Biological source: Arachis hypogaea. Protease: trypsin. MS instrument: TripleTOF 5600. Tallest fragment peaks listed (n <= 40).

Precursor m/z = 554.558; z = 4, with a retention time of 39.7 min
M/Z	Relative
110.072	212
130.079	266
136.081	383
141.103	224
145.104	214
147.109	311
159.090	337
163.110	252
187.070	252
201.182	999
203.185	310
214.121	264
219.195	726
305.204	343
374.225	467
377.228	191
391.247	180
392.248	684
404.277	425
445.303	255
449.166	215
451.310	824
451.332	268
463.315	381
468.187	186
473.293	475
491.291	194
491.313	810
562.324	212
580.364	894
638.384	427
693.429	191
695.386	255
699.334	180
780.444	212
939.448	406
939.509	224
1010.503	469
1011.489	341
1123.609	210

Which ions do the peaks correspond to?
| m/z | ion |
|---|---|
| 392.248 | b1 |
| 449.166 | int(FGED) |
| 451.310 | y1 |
| 463.315 | a2 |
| 473.293 | b2-H2O |
| 491.313 | b2 |
| 580.364 | y2 |
| 638.384 | b3 |
| 780.444 | y12-H2O^2 |
| 1010.503 | b7 |
| 1123.609 | b8 |

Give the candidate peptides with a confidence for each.
(itraq8)-SVFGEDALVNVSIEK(itraq8) [99%]